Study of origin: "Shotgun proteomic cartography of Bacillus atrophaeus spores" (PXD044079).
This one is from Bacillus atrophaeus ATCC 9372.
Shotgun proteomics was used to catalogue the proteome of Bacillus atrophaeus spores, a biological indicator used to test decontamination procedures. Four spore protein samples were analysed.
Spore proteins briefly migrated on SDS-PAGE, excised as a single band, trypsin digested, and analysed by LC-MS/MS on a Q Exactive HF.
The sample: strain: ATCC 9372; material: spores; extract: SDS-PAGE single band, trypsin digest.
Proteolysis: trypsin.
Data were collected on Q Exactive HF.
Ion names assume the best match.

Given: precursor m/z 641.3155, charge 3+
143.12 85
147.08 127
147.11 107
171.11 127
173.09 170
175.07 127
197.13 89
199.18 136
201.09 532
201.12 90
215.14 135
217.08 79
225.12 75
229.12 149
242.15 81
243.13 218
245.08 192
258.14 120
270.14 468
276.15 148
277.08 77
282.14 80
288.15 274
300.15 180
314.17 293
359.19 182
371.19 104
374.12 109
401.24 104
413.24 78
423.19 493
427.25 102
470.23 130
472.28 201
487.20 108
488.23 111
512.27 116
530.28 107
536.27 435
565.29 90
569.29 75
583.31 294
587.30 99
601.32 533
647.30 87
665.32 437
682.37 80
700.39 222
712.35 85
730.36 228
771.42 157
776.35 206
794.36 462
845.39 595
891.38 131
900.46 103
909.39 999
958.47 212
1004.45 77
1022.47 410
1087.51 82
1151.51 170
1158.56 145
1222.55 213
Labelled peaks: y1 147.11, y2 276.15, y3 423.19, y4 536.27, y5 665.32, y6 794.36, y7 909.39, y8 1022.47, y9 1151.51, y10 1222.55, b2 175.07, b3 288.15, b4 401.24, b5 530.28, b6 601.32, b7 700.39, b8 771.42, b9 900.46, y2-H2O 258.14, y3-CH4SO 359.19, y4-CH4SO 472.28, y5-H2O 647.30, y6-CH4SO 730.36, y6-H2O 776.35, y7-CH4SO 845.39, y7-H2O 891.38, y8-CH4SO 958.47, y10-CH4SO 1158.56, b3-H2O 270.14, b5-H2O 512.27, b6-H2O 583.31, b7-H2O 682.37, a2 147.08, internal AV-CO 143.12, internal AV 171.11, internal EA-CO 173.09, internal EA 201.09, internal SL 201.12, internal IE-CO 215.14, internal DE-CO 217.08, internal IE-H2O 225.12, internal LD 229.12, internal AVA 242.15, internal IE 243.13, internal DE 245.08, internal M(ox)E 277.08, internal EAV-H2O 282.14, internal EAV 300.15, internal IEA 314.17, internal EAVA 371.19, internal DEE 374.12, internal IEAV 413.24, internal LIEA 427.25, internal ELDE 487.20
Leading candidate: SSLIEAVAELDEELM(ox)EK
Probability: 99%
Chemical formula: C81H136N18O33S | Calculated monoisotopic mass: 1920.9238 Da | Intensity explained: 92% | Bonds covered: 15 of 16 | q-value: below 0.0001 | Source protein: Elongation factor G (fusA, A0ABN3ZF15) | Position in protein: 212-228 | Taxon: Bacillus atrophaeus | Stretches of unproven order: none